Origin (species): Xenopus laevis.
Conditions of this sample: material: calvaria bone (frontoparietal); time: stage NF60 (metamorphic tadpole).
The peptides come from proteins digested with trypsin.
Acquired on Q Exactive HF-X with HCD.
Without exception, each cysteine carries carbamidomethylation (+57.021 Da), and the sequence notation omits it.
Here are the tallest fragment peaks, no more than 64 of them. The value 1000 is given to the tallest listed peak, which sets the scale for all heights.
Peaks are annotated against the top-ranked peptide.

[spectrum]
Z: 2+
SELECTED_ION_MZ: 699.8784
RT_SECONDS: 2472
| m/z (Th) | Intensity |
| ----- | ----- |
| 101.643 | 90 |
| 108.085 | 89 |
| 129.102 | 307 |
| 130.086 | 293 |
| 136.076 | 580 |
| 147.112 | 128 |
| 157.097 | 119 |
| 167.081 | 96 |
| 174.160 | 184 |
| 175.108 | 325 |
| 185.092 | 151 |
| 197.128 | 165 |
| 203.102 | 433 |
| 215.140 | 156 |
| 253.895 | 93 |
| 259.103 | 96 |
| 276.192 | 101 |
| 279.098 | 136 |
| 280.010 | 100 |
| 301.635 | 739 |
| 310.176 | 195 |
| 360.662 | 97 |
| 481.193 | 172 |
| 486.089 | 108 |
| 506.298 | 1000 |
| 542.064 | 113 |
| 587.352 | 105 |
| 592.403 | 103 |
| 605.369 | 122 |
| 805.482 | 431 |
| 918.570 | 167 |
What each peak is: y1 +K at 147.112; y2 +Y at 310.176; y4 +PV at 506.298; y5 +V at 605.369; y7 +TV at 805.482; y8 +I at 918.570; b2 +TT at 203.102; b4 +YD at 481.193; y1-H2O at 129.102; y1-NH3 at 130.086; b2-H2O at 185.092; a2 at 175.108; internal VP at 197.128; internal IT at 215.140; internal YD at 279.098; imm(Y) at 136.076
Candidate peptides: {"TTYDITVVPVYK": "99%"}
Mods: none
Elemental formula: C66H103N13O20
Theoretical neutral mass: 1397.7442 Da
Error: -1.4 ppm
Share of listed intensity explained: 68%
Backbone bonds with an ion: 7 of 11
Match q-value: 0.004
Neutral mass: 1397.742 Da
Termini: one end was not made by the enzyme